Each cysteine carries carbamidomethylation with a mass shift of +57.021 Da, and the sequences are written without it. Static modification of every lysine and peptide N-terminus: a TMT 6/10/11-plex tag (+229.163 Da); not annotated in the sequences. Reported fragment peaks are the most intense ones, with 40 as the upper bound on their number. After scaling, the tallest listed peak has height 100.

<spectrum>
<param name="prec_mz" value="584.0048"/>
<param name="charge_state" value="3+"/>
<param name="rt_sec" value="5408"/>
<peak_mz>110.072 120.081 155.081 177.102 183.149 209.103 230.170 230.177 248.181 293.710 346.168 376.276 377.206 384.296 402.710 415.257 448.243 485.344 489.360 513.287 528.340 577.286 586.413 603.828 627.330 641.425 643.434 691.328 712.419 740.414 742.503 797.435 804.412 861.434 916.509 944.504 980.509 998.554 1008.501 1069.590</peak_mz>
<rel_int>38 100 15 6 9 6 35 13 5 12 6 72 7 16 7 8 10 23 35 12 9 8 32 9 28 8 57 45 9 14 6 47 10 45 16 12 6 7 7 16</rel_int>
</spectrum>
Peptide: M(ox)AENLGFVGPLK
P(correct): 0.99
PTMs: oxidation on M1
Formula: C74[13C]8H134N16[15N]2O21S
Matched intensity: 75%
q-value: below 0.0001
Protein: Succinate--CoA ligase [GDP-forming] subunit beta, mitochondrial (SUCLG2, Q96I99)
Protein's organism: Homo sapiens
Observed mass: 1748.993 Da
Residues the ladder does not order: none
Peak identities: 120.081: imm F; 376.276: y1; 643.434: y4; 797.435: b6-CH4SO; 861.434: b6; 691.328: b4; 489.360: y2; 230.170: cleaved tag; 586.413: y3; 627.330: b4-CH4SO; 155.081: int(GP); 740.414: b5-CH4SO; 944.504: b7-CH4SO; 293.710: y3(2+); 513.287: b3-CH4SO; 448.243: b2; 804.412: b5; 577.286: b3; 1008.501: b7; 377.206: b1; 742.503: y5; 980.509: a7

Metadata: Source species: Homo sapiens. Sample details: run type: fraction series; material: cells; fraction: 6. Enzyme: trypsin. Run on Q Exactive HF, fragmented with HCD.